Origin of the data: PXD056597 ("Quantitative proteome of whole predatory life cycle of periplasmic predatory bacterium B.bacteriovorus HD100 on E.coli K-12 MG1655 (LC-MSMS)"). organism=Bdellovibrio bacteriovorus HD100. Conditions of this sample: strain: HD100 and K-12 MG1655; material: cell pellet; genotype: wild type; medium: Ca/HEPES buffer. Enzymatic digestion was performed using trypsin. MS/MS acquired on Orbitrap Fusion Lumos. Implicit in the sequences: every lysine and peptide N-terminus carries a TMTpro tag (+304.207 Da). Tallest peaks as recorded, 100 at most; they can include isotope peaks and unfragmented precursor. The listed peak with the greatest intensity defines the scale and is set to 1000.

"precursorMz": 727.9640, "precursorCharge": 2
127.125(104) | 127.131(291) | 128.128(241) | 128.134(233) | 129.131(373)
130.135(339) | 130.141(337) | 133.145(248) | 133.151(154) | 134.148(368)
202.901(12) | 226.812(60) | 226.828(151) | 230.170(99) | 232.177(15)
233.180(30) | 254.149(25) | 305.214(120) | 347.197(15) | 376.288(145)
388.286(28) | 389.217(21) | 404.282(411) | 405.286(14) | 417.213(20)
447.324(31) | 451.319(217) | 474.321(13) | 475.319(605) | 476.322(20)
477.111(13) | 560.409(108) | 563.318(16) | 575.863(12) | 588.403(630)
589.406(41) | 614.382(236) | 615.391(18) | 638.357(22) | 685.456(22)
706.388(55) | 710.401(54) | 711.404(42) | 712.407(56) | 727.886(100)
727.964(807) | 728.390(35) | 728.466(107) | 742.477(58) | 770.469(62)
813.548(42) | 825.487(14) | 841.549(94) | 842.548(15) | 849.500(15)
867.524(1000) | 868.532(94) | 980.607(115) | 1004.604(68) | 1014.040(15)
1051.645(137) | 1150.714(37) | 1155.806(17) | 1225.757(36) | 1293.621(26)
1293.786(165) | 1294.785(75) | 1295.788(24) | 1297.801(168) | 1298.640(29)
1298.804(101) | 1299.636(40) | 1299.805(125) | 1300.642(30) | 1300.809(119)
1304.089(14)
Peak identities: 127.125 -> reporter, 127.131 -> reporter, 128.128 -> reporter, 128.134 -> reporter, 129.131 -> reporter, 130.135 -> reporter, 130.141 -> reporter, 133.145 -> reporter, 133.151 -> reporter, 134.148 -> reporter, 254.149 -> internal-PGV, 305.214 -> whole tag, 376.288 -> a1, 404.282 -> b1, 405.286 -> b1 M+1, 417.213 -> internal-PGVY, 447.324 -> a2, 451.319 -> y1, 475.319 -> b2, 476.322 -> b2 M+1, 560.409 -> a3, 588.403 -> b3, 589.406 -> b3 M+1, 614.382 -> y2, 615.391 -> y2 M+1, 685.456 -> b4, 727.964 -> prec++, 728.466 -> prec++ M+1, 742.477 -> b5, 770.469 -> y4, 813.548 -> a6, 841.549 -> b6, 842.548 -> b6 M+1, 867.524 -> y5, 868.532 -> y5 M+1, 980.607 -> y6, 1004.604 -> b7, 1051.645 -> y7
Shortlist:
#1 VALPGVYK, firm
Molecular formula: C57[13C]14H117N11[15N]4O16
Calculated monoisotopic mass: 1453.9154 Da
Bonds covered: 7 of 7
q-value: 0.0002
Species: Bdellovibrio bacteriovorus
Neutral mass: 1453.913 Da
Order not fixed by the main ion series: none